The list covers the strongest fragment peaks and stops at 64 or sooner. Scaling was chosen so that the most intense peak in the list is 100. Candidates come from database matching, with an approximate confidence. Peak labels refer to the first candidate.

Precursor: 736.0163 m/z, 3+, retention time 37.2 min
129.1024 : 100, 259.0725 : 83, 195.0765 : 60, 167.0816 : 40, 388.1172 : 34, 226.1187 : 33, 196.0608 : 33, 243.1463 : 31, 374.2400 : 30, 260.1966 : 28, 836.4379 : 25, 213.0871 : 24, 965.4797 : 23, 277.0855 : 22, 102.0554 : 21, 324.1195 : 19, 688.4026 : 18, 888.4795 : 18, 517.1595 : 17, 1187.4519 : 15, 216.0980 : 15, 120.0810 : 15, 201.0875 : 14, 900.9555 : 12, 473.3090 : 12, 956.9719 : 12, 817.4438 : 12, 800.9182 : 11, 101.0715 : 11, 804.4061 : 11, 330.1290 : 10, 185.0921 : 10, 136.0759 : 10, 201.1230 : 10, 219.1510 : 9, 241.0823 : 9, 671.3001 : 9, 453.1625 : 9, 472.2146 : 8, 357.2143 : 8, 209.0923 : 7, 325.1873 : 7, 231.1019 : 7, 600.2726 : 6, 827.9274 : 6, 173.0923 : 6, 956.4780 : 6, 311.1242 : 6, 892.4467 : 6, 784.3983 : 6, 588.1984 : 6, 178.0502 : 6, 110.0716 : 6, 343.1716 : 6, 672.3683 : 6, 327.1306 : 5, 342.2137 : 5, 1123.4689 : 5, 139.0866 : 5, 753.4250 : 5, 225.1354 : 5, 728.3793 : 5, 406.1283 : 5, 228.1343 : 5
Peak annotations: y2 +KL 260.1966, y3 +N 374.2400, y4 +V 473.3090, y6 +SQ 688.4026, y7 +E 817.4438, y8 +A 888.4795, y12++ 672.3683, y14++ +QE 800.9182, y15++ +A 836.4379, y16++ +E 900.9555, y17++ +E 965.4797, b2 +EM(+15.99) 277.0855, b3 +E 406.1283, y3-NH3 357.2143, y13-NH3++ 728.3793, y15-NH3++ 827.9274, y16-NH3++ 892.4467, y17-H2O++ 956.4780, y17-NH3++ 956.9719, b2-CH4SO 213.0871, b2-H2O 259.0725, b3-H2O 388.1172, b4-H2O 517.1595, b5-H2O 588.1984, a1 102.0554, EA-CO internal 173.0923, EA internal 201.0875, SQ internal 216.0980, QV internal 228.1343, NK internal 243.1463, EEA internal 330.1290, VNK internal 342.2137, RAD internal 343.1716, ERAD internal 472.2146, Q immonium 101.0715
Peptide: EM(+15.99)EEAQERADIAESQVNKL, 0.99
Mods: oxidation on M2
Mass error: +2.3 ppm
Intensity explained: 54%

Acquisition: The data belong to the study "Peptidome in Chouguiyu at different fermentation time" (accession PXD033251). Sample organism: Siniperca chuatsi. Measurement was carried out with no protease digestion. Fragmentation: HCD; instrument: Q Exactive HF.